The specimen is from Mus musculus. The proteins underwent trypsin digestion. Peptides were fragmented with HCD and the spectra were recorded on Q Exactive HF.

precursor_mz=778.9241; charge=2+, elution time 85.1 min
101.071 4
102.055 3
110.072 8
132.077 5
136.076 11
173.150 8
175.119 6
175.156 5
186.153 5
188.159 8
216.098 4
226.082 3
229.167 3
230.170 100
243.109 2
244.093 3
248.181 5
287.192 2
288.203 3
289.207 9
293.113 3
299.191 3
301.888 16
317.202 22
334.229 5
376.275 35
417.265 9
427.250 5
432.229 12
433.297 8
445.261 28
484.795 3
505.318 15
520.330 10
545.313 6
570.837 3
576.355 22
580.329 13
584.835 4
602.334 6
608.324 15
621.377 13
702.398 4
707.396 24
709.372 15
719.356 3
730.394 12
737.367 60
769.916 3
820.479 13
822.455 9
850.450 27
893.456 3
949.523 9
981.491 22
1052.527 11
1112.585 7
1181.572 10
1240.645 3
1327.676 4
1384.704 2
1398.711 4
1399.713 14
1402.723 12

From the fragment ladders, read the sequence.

The neutral mass calculated from the precursor m/z 778.9241 and charge 2+ is 1555.834 Da.

The y ladder begins at 19.018 (water plus a proton) and is read from the C-terminus:
y1 376.275: +357.257 = K(+229.16)
y2 505.318: +129.043 = E
y3 576.355: +71.037 = A
y4 707.396: +131.041 = M
y5 820.479: +113.083 = L/I
y6 949.523: +129.044 = E
y7 1112.585: +163.062 = Y
y8 1240.645: +128.060 = Q
What is left from the last y ion to MH+: 316.20 = S with the terminal +229.16

b ions read from the N-terminal end; the starting point is a proton (1.007):
b1 317.202: +316.195 = S with the terminal +229.16
b2 445.261: +128.059 = Q
b3 608.324: +163.063 = Y
b4 737.367: +129.043 = E
b5 850.450: +113.083 = L/I
b6 981.491: +131.041 = M
b7 1052.527: +71.036 = A
b8 1181.572: +129.045 = E
Interval from the last b ion to the full peptide (MH+ less H2O): 357.26 = K(+229.16)

Sequence matched: (tmt)-SQYEIMAEK(tmt) (theoretical mass 1555.832 Da). These steps cannot tell L from I.

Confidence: confident
What each peak is: intact tag = 230.170; b4 = 737.367; y1 = 376.275; b2 = 445.261; b5 = 850.450; y4 = 707.396; b6 = 981.491; b1 = 317.202; y3 = 576.355; y2 = 505.318; a4 = 709.372; b3 = 608.324; a3 = 580.329; y5 = 820.479; b7 = 1052.527; immonium Y = 136.076; b8 = 1181.572; a5 = 822.455; a1 = 289.207; y6 = 949.523; a2 = 417.265; y7 = 1112.585; b2-H2O = 427.250; immonium Q = 101.071; p-H2O^2 = 769.916; y8 = 1240.645; immonium E = 102.055; int(YE) = 293.113; b4-H2O = 719.356